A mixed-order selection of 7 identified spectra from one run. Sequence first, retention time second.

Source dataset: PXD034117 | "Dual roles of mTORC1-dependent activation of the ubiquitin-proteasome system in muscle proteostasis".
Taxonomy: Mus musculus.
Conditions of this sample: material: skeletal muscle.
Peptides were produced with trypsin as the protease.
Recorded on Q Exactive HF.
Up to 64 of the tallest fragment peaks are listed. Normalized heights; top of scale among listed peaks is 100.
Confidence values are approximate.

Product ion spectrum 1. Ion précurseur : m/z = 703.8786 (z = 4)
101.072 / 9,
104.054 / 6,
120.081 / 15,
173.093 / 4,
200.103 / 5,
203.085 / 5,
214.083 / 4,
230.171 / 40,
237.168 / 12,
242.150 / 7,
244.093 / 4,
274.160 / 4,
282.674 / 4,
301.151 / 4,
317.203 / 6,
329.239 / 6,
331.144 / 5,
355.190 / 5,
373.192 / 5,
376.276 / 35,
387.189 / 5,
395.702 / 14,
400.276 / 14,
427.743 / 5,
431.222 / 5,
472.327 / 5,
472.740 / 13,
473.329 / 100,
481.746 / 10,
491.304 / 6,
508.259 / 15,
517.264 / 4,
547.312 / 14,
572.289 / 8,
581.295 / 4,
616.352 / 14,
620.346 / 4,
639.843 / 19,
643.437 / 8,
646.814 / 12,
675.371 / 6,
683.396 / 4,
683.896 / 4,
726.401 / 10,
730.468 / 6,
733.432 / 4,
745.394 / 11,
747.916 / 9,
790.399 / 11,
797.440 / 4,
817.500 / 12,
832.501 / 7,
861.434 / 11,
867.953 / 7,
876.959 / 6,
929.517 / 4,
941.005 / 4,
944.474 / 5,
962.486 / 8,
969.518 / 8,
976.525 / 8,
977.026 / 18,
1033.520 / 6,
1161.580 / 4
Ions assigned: 376.276 = y1 +K(tmt), 473.329 = y2 +P, 237.168 = y2++, 643.437 = y4 +GL, 730.468 = y5 +S, 817.500 = y6 +S, 976.525 = y16++, 329.239 = b1 +(tmt)-V, 400.276 = b2 +A, 547.312 = b3 +M(ox), 675.371 = b4 +Q, 790.399 = b5 +D, 861.434 = b6 +A, 962.486 = b7 +T, 1033.520 = b8 +A, 1161.580 = b9 +Q, 726.401 = b5-CH4SO, 797.440 = b6-CH4SO, 944.474 = b7-H2O, 969.518 = b8-CH4SO, 173.093 = internal AT, 200.103 = internal AQ, 203.085 = internal MA, 242.150 = internal LQ, 244.093 = internal QD, 301.151 = internal TAQ, 331.144 = internal AQM, 373.192 = internal MLQ, 101.072 = immonium Q, 104.054 = immonium M, 120.081 = immonium F, 230.171 = whole tag, 977.026 = y16++ isotope
Candidate: (tmt)-VAM(ox)QDATAQMAMLQFISSGLPK(tmt) - 99%
Eluted at 93.9 min

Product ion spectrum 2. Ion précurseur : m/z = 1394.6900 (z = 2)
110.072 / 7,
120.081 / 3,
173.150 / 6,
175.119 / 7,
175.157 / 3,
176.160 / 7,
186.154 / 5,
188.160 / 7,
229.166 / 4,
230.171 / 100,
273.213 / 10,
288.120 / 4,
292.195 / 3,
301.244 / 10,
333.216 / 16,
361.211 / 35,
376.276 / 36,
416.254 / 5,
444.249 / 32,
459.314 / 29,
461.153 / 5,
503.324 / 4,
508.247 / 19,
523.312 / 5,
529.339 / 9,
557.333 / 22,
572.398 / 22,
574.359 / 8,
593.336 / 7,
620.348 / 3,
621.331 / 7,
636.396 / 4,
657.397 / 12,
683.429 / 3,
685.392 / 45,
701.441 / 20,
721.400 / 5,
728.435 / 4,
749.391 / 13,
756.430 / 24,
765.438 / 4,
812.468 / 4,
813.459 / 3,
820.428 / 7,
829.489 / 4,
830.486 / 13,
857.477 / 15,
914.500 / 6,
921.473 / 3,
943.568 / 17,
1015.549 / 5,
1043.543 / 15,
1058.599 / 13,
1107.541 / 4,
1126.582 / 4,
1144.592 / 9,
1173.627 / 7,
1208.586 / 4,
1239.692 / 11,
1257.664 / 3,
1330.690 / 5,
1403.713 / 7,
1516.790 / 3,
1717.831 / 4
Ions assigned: 376.276 = y1 +K(tmt), 523.312 = y2 +M(ox), 636.396 = y3 +L, 765.438 = y4 +E, 361.211 = b1 +(tmt)-M, 508.247 = b2 +M(ox), 621.331 = b3 +L, 749.391 = b4 +Q, 820.428 = b5 +A, 921.473 = b6 +T, 1107.541 = b8 +GE, 1208.586 = b9 +T, 459.314 = y2-CH4SO, 572.398 = y3-CH4SO, 701.441 = y4-CH4SO, 830.486 = y5-CH4SO, 943.568 = y6-CH4SO, 1058.599 = y7-CH4SO, 1173.627 = y8-CH4SO, 1403.713 = y10-CH4SO, 1516.790 = y11-CH4SO, 444.249 = b2-CH4SO, 557.333 = b3-CH4SO, 685.392 = b4-CH4SO, 756.430 = b5-CH4SO, 857.477 = b6-CH4SO, 914.500 = b7-CH4SO, 1043.543 = b8-CH4SO, 1144.592 = b9-CH4SO, 333.216 = a1, 593.336 = a3, 721.400 = a4, 288.120 = internal TGE, 461.153 = internal TEDD, 230.171 = whole tag
Candidate: (tmt)-MM(ox)LQATGETITEDDIEELM(ox)K(tmt) - 95%; or (tmt)-M(ox)MLQATGETITEDDIEELM(ox)K(tmt) - 5%
Localization is not certain.
Eluted at 73.1 min

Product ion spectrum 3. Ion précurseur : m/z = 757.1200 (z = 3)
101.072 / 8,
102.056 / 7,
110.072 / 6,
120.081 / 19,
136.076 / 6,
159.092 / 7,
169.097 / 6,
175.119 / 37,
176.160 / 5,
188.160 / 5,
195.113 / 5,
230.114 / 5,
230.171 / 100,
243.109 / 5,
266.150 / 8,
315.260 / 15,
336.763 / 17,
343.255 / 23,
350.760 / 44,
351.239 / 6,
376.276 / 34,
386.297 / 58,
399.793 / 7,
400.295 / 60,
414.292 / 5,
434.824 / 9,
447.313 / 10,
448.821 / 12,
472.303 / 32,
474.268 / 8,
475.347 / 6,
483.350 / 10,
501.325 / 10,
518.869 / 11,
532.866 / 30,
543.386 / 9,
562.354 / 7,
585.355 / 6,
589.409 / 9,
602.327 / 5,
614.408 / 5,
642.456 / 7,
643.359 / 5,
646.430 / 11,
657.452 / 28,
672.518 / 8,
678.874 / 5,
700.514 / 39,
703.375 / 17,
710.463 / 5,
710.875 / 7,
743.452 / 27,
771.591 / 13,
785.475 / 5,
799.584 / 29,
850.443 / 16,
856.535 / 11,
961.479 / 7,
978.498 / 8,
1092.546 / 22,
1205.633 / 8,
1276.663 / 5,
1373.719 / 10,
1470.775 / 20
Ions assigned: 175.119 = y1 +R, 474.268 = y4 +ALD, 602.327 = y5 +Q, 703.375 = y6 +T, 850.443 = y7 +F, 978.498 = y8 +Q, 1092.546 = y9 +N, 1205.633 = y10 +I, 1276.663 = y11 +A, 1373.719 = y12 +P, 1470.775 = y13 +P, 343.255 = b1 +(tmt)-L, 700.514 = b2 +K(tmt), 350.760 = b2++, 799.584 = b3 +V, 400.295 = b3++, 448.821 = b4++ +P, 532.866 = b6++ +PA, 589.409 = b7++ +I, 646.430 = b8++ +N, 710.463 = b9++ +Q, 961.479 = y8-NH3, 315.260 = a1, 672.518 = a2, 771.591 = a3, 169.097 = internal PA, 195.113 = internal PP, 230.114 = internal TQ, 243.109 = internal NQ, 266.150 = internal PPA, 101.072 = immonium Q, 120.081 = immonium F, 230.171 = whole tag
Candidate: (tmt)-LK(tmt)VPPAINQFTQALDR - 99%
Another precursor seems to contribute: (tmt)-IASLEIPLAK(tmt)/2 at m/z 757.00, with 376.276 = y1, 414.292 = b2, 447.313 = y2, 501.325 = b3, 614.408 = b4, 657.452 = y4, 743.452 = b5, 856.535 = b6
Eluted at 83.4 min

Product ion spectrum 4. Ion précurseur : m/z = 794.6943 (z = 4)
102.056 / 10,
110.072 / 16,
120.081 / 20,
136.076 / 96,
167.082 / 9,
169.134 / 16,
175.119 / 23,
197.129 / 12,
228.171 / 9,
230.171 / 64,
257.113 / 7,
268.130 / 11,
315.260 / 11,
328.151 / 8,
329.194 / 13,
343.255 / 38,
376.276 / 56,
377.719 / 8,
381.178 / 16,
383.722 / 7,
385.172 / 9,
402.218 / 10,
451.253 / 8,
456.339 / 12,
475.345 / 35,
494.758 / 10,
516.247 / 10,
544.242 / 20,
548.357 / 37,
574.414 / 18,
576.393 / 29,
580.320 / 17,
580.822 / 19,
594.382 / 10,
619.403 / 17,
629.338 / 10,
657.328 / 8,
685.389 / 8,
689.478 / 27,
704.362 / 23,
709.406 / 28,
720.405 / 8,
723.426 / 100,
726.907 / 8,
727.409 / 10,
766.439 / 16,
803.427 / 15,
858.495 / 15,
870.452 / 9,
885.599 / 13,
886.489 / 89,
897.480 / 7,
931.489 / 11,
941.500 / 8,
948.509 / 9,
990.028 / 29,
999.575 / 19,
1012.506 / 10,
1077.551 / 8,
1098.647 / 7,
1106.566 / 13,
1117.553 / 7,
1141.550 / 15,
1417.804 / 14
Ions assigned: 175.119 = y1 +R, 548.357 = y4 +FLL, 720.405 = y6 +GD, 1417.804 = y10, 709.406 = y10++, 941.500 = y14++, 990.028 = y15++ +P, 343.255 = b1 +(tmt)-L, 594.382 = b4 +PPG, 723.426 = b5 +E, 886.489 = b6 +Y, 999.575 = b7 +I, 1098.647 = b8 +V, 315.260 = a1, 858.495 = a6, 169.134 = internal VP-CO, 197.129 = internal VP, 381.178 = internal PPGE, 544.242 = internal PPGEY, 657.328 = internal PPGEYI, 870.452 = internal PNK(tmt)EGD, 102.056 = immonium E, 120.081 = immonium F, 136.076 = immonium Y, 230.171 = whole tag
Candidate: (tmt)-LPPGEYIVVPSTFEPNK(tmt)EGDFLLR - 99%
Eluted at 86.3 min

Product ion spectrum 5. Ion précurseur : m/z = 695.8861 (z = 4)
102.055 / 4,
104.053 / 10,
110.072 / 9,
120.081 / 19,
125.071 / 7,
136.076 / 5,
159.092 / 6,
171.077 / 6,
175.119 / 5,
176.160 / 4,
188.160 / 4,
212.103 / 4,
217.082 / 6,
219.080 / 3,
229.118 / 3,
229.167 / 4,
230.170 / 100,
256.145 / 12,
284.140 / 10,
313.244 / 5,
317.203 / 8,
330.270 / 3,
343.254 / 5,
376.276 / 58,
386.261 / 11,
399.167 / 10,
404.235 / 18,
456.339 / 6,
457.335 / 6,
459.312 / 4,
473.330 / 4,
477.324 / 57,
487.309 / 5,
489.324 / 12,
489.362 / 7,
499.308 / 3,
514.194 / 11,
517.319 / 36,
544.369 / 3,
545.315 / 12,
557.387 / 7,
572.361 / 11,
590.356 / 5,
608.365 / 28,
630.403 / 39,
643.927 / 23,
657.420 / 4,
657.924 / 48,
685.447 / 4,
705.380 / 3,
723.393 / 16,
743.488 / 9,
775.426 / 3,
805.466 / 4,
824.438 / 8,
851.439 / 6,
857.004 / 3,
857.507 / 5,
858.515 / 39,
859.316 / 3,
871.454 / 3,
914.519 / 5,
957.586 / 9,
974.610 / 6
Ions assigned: 376.276 = y1 +K(tmt), 477.324 = y2 +T, 608.365 = y3 +M, 723.393 = y4 +D, 824.438 = y5 +T, 317.203 = b1 +(tmt)-S, 404.235 = b2 +S, 517.319 = b3 +I, 630.403 = b4 +L, 743.488 = b5 +L, 858.515 = b6 +D, 957.586 = b7 +V, 657.924 = b8++ +K(tmt), 857.004 = b11++ +PWD, 914.519 = b12++ +D, 459.312 = y2-H2O, 590.356 = y3-H2O, 705.380 = y4-H2O, 499.308 = b3-H2O, 489.324 = a3, 217.082 = internal TD, 229.118 = internal LD, 256.145 = internal PW-CO, 284.140 = internal PW, 399.167 = internal PWD, 457.335 = internal VK(tmt), 514.194 = internal PWDD, 572.361 = internal DVK(tmt), 685.447 = internal LDVK(tmt), 102.055 = immonium E, 104.053 = immonium M, 159.092 = immonium W, 230.170 = whole tag, 857.507 = b11++ isotope
Candidate: (tmt)-SSILLDVK(tmt)PWDDETDMTK(tmt) - 99%
Eluted at 79.5 min

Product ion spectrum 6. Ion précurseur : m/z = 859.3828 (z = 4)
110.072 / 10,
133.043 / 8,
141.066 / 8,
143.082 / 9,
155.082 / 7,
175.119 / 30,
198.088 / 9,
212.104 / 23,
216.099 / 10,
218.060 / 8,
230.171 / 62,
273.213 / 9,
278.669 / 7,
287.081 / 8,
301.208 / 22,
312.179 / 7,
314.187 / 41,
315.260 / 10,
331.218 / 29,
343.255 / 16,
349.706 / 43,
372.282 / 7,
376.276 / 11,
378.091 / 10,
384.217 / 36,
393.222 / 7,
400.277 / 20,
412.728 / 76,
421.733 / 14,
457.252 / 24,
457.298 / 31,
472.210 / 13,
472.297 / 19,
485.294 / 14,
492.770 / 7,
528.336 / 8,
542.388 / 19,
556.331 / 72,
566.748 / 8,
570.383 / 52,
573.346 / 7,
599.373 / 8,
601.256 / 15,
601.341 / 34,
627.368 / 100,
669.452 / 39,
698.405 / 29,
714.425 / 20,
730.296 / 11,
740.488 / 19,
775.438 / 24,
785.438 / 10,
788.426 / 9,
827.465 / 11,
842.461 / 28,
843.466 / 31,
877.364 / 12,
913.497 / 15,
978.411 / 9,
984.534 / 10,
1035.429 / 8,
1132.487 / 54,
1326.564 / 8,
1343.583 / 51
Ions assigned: 175.119 = y1 +R, 312.179 = y2 +H, 472.210 = y3 +C(cam), 601.256 = y4 +E, 730.296 = y5 +E, 877.364 = y6 +F, 978.411 = y7 +T, 1035.429 = y8 +G, 1132.487 = y9 +P, 566.748 = y9++, 1343.583 = y11 +PN, 331.218 = b1 +(tmt)-T, 485.294 = b3 +PG, 556.331 = b4 +A, 627.368 = b5 +A, 698.405 = b6 +A, 785.438 = b7 +S, 842.461 = b8 +G, 913.497 = b9 +A, 984.534 = b10 +A, 1326.564 = y11-NH3, 400.277 = a2, 457.298 = a3, 528.336 = a4, 599.373 = a5, 143.082 = internal AA, 155.082 = internal PG, 198.088 = internal ASG-H2O, 212.104 = internal PN, 216.099 = internal ASG, 218.060 = internal C(cam)G, 378.091 = internal C(cam)GC(cam), 110.072 = immonium H, 133.043 = immonium C(cam), 230.171 = whole tag
Candidate: (tmt)-TPGAAASGAAAASEDGSC(cam)GC(cam)LPNPGTFEEC(cam)HR - 99%
Eluted at 46.9 min

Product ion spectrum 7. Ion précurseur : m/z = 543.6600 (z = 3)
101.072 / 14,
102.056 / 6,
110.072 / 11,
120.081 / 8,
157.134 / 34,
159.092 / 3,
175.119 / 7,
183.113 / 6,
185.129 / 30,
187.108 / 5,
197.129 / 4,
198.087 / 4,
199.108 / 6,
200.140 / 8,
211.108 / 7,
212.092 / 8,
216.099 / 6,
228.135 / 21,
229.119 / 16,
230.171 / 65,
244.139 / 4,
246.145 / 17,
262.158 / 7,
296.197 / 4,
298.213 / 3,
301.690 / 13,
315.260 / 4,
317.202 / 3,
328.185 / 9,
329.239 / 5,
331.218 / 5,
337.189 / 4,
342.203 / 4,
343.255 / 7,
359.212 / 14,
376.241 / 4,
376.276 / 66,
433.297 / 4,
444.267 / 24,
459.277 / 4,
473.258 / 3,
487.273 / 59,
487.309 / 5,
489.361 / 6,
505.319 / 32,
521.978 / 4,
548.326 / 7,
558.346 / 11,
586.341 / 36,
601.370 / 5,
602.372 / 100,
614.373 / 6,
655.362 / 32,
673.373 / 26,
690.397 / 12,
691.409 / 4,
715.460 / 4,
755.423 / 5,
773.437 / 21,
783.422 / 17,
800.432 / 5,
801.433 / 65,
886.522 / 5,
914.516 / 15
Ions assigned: 376.276 = y1 +K(tmt), 505.319 = y2 +E, 602.372 = y3 +P, 301.690 = y3++, 715.460 = y4 +L, 359.212 = b1 +(tmt)-E, 487.273 = b2 +Q, 586.341 = b3 +V, 673.373 = b4 +S, 801.433 = b5 +Q, 914.516 = b6 +L, 487.309 = y2-H2O, 655.362 = b4-H2O, 783.422 = b5-H2O, 331.218 = a1, 459.277 = a2, 558.346 = a3, 773.437 = a5, 886.522 = a6, 187.108 = internal VS, 198.087 = internal SQ-H2O, 200.140 = internal QV-CO, 216.099 = internal SQ, 228.135 = internal QV, 101.072 = immonium Q, 102.056 = immonium E, 230.171 = whole tag
Candidate: (tmt)-EQVSQLLPEK(tmt) - 99%
Eluted at 55.4 min